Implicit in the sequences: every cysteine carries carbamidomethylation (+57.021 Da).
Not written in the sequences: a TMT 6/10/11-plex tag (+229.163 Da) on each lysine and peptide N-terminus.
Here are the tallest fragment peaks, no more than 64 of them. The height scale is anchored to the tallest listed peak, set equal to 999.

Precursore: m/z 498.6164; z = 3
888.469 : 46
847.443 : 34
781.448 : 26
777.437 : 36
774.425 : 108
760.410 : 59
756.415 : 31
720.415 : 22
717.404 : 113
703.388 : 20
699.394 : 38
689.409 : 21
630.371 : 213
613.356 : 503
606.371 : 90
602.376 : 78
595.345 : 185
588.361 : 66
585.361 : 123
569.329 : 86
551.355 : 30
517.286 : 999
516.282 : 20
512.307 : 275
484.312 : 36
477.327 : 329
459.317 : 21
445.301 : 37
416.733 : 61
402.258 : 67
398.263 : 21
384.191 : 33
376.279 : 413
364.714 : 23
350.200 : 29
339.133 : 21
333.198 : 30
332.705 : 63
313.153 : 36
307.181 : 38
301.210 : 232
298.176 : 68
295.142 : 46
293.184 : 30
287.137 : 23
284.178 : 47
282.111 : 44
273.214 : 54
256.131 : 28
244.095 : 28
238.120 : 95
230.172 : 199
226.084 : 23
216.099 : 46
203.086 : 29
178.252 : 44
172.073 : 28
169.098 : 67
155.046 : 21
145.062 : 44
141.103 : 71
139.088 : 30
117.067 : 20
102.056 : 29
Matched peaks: {"y1 +K": 376.279, "y2 +T": 477.327, "y3 +E": 606.371, "y4 +N": 720.415, "y5 +G": 777.437, "b1 +A": 301.210, "b2 +T": 402.258, "b3 +D": 517.286, "b4 +I": 630.371, "b5 +S": 717.404, "b6 +G": 774.425, "b7 +N": 888.469, "y2-H2O": 459.317, "y3-H2O": 588.361, "y4-NH3": 703.388, "y5-NH3": 760.410, "y6-NH3": 847.443, "b5-H2O": 699.394, "b6-H2O": 756.415, "a1": 273.214, "a4": 602.376, "a5": 689.409, "internal SG-CO": 117.067, "internal SG": 145.062, "internal GN": 172.073, "internal NE-CO": 216.099, "internal NE-H2O": 226.084, "internal NE": 244.095, "imm. E": 102.056, "whole tag": 230.172}
Assignment: ATDISGNETK, high
Calculated monoisotopic mass: 1492.8139 Da
Precursor mass error: +9.0 ppm
Backbone bonds with an ion: 9 of 9
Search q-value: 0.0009
Peptide ends: one end was not made by the enzyme
Order not fixed by the main ion series: none

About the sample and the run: The sample was prepared from Desulfitobacterium hafniense DCB-2. Sample details: strain: DCB-2; material: cells; extract: OFF-Gel peptide fraction; fraction: 01. The protease used was trypsin. Instrument: Orbitrap Fusion Lumos; fragmentation: HCD.